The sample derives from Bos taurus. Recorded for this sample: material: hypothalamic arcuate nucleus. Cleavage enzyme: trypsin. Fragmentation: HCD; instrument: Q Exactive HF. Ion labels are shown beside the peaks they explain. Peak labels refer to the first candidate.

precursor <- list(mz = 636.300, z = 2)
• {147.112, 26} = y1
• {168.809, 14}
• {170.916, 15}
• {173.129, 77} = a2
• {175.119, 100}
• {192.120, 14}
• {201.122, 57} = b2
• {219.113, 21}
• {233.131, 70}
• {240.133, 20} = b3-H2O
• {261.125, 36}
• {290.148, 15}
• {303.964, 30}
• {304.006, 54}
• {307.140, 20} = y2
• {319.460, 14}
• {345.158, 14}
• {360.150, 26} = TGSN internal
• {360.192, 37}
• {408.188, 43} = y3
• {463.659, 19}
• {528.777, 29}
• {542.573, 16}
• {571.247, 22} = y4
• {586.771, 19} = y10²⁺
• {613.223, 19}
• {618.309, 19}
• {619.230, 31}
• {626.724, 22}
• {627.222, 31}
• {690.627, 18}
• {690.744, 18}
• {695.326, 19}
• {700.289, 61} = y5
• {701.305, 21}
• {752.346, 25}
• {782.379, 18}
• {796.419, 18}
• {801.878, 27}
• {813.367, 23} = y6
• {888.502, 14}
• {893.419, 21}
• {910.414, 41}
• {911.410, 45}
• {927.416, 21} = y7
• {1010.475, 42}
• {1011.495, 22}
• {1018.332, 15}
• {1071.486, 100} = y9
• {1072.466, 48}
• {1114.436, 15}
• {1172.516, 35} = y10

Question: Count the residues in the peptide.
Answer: The peptide is 11 residues long.

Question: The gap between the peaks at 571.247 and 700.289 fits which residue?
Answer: With a residue mass of 129.043, glutamate (E) matches the gap of 129.042.

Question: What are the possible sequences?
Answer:
* VTGSNLEYTC[Carbamidomethyl]K: 99%

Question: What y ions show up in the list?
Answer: y1, y2, y3, y4, y5, y6, y7, y9 and y10.

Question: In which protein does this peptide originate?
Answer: KN motif and ankyrin repeat domains 1 (KANK1, F1N1B8), residues 902 to 912.

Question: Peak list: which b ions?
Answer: b2.

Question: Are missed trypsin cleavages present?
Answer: None present.